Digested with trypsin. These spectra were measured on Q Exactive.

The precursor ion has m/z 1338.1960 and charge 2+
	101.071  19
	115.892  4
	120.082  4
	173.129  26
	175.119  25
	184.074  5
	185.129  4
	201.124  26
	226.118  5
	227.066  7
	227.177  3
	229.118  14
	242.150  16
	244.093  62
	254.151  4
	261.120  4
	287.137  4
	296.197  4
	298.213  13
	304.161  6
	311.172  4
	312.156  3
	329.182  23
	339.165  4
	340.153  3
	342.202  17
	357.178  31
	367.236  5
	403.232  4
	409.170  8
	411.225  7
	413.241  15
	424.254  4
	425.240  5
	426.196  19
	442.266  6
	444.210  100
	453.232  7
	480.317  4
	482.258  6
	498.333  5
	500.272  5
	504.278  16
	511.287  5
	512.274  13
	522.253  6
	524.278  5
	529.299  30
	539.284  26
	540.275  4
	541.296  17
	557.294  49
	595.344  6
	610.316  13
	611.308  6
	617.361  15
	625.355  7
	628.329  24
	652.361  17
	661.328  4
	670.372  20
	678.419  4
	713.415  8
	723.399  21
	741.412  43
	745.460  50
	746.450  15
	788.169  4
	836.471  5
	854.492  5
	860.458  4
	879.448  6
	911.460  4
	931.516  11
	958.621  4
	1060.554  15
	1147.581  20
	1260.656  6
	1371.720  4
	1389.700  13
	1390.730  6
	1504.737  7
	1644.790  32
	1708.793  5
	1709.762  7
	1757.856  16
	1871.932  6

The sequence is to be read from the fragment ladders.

The precursor at m/z 1338.1960 with charge 2+ has a neutral mass of 2674.377 Da.

y series, C-terminal residue first, counted from water plus a proton (19.018):
y1 175.119: +156.101 = R
y2 304.161: +129.042 = E
y3 403.232: +99.071 = V
y4 504.278: +101.046 = T
y5 617.361: +113.083 = L/I
y6 745.460: +128.099 = K
y8 931.516: +186.056 = a gap (could be A + D, or E + G, in either order)
y9 1060.554: +129.038 = E
y10 1147.581: +87.027 = S
y11 1260.656: +113.075 = L/I
y12 1389.700: +129.044 = E
y13 1504.737: +115.037 = D
y15 1708.793: +204.056 = a gap (could be G + M(+15.99), in either order)
MH+ minus the last y ion: 966.59 = a stretch of undetermined residues

b ions, from the N-terminus, starting at a proton (1.007):
b2 201.124: +200.117 = a gap (could be L/I + S, or T + V, in either order)
b3 329.182: +128.058 = Q
b4 444.210: +115.028 = D
b5 557.294: +113.084 = L/I
b6 670.372: +113.078 = L/I
b7 741.412: +71.040 = A
b8 854.492: +113.080 = L/I

Joining the ladders at b 854.492 and y 1708.793: 113.11 = L/I

From these steps alone: [200.117]QDLLALL[204.056]DELSE[186.056]KLTVER. L = Leu or Ile.

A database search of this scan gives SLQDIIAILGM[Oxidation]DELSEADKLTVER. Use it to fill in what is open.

The gap of 200.117 is SL, calculated 200.116.
The gap of 204.056 is GM[Oxidation], calculated 204.057.
The gap of 186.056 is AD, calculated 186.064.
Its calculated mass is 2674.374 Da, and the precursor gives 2674.377.

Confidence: near certain
Fragment matches: 101.071 = imm Q, 173.129 = a2, 175.119 = y1, 185.129 = IA internal, 201.124 = b2, 227.177 = II internal, 229.118 = DI internal, 242.150 = LQ internal, 244.093 = QD internal, 287.137 = y2-NH3, 298.213 = IIA internal, 304.161 = y2, 311.172 = b3-H2O, 312.156 = b3-NH3, 329.182 = b3, 342.202 = DII internal, 357.178 = LQD internal, 403.232 = y3, 413.241 = DIIA internal, 426.196 = b4-H2O, 444.210 = b4, 504.278 = y4, 529.299 = a5, 539.284 = b5-H2O, 540.275 = b5-NH3, 557.294 = b5, 617.361 = y5, 652.361 = b6-H2O, 670.372 = b6, 713.415 = a7, 723.399 = b7-H2O, 741.412 = b7, 745.460 = y6, 836.471 = b8-H2O, 854.492 = b8, 879.448 = y16-CH4SO++, 911.460 = y16++, 931.516 = y8, 1060.554 = y9, 1147.581 = y10, 1260.656 = y11, 1371.720 = y12-H2O, 1389.700 = y12, 1504.737 = y13, 1708.793 = y15